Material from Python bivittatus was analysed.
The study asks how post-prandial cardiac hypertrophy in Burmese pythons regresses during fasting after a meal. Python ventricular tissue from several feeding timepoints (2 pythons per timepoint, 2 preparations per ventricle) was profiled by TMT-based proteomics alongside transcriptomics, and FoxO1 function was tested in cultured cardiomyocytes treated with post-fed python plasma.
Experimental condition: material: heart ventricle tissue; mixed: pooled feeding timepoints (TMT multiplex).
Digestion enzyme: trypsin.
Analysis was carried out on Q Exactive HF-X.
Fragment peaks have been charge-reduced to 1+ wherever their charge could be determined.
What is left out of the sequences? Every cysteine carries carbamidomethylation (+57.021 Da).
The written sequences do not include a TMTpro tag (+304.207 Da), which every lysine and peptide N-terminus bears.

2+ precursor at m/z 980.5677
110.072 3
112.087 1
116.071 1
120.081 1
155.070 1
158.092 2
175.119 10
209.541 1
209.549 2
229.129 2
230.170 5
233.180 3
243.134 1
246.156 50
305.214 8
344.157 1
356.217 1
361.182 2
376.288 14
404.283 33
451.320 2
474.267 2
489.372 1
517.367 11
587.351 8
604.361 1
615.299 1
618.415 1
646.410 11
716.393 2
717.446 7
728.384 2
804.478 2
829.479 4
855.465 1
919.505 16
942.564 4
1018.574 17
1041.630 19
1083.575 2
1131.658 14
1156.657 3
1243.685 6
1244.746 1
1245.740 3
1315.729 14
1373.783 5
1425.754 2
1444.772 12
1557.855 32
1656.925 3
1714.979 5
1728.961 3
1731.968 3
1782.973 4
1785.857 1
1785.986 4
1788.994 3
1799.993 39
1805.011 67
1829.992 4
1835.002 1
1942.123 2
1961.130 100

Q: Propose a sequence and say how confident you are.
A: VIEASDVILEILDAR (secure)

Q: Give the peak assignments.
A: y2+ 246.156 | b1+ 404.283 | y9+ 1041.630 | b7+ 1018.574 | b6+ 919.505 | a1+ 376.288 | b8+ 1131.658 | b2+ 517.367 | b3+ 646.410 | y1+ 175.119 | cleaved tag 305.214 | y5+ 587.351 | b4+ 717.446 | y11+ 1243.685 | b10+ 1373.783 | b13+ 1714.979 | y8+ 942.564 | y7+ 829.479 | y10+ 1156.657 | y6+ 716.393 | y1-NH3+ 158.092 | y2-NH3+ 229.129 | y3+ 361.182 | b5+ 804.478 | y13-H2O+ 1425.754 | y4+ 474.267 | a3+ 618.415 | internal-IE 243.134 | immonium R-NH3 112.087 | b9+ 1244.746 | y3-NH3+ 344.157 | a2+ 489.372 | internal-ILE 356.217

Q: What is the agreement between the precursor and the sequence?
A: The deviation from the calculated m/z of 980.5679 is -0.2 ppm.

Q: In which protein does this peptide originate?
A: Guanine nucleotide-binding protein-like 3 (GNL3, A0A9F2WDX6), residues 131 to 145.

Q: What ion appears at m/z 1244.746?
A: m/z 1244.746, ion b9+, the first 9 residues (VIEASDVIL), charge 1+.